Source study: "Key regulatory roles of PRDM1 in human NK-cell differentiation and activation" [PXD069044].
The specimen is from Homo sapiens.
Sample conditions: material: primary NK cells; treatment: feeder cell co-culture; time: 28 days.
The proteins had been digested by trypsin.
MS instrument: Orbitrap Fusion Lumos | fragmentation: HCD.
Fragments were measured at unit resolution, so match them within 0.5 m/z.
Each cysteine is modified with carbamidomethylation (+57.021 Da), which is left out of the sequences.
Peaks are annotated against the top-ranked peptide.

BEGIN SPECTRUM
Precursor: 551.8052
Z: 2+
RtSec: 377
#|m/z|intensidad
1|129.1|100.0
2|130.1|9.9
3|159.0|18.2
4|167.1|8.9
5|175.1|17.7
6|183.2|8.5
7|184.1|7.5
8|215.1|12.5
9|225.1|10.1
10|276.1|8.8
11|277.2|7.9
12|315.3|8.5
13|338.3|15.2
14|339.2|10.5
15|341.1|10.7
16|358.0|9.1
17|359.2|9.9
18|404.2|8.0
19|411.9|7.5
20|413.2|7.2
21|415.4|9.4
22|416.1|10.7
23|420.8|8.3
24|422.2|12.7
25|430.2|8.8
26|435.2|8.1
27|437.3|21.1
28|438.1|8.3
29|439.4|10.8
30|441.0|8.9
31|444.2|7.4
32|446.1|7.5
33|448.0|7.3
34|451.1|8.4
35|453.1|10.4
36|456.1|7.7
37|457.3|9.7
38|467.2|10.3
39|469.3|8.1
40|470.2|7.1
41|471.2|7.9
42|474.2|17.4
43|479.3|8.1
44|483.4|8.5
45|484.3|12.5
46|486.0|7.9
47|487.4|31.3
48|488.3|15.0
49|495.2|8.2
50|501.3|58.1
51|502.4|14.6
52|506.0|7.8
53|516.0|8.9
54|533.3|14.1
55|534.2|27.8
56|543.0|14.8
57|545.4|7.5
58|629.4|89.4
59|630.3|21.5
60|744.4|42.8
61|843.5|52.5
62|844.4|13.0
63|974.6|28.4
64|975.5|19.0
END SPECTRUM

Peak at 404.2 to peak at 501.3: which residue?
The match is proline (P): gap 97.1, residue mass 97.1.

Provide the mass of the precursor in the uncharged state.
1101.596 Da = 2 × (m/z − 1.00728).

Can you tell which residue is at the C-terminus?
Arginine (R).

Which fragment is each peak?
175.1 [y(1) +R] | 404.2 [y(3) +TQ] | 501.3 [y(4) +P] | 629.4 [y(5) +K] | 315.3 [y(5) 2+] | 744.4 [y(6) +D] | 843.5 [y(7) +V] | 422.2 [y(7) 2+] | 974.6 [y(8) +M] | 359.2 [b(3) +KMV] | 474.2 [b(4) +D] | 484.3 [y(4)-NH3] | 413.2 [y(7)-H2O 2+] | 543.0 [precursor-H2O 2+] | 502.4 [y(4) M+1] | 630.3 [y(5) M+1] | 844.4 [y(7) M+1] | 975.5 [y(8) M+1]

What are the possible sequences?
KMVDKPTQR - very high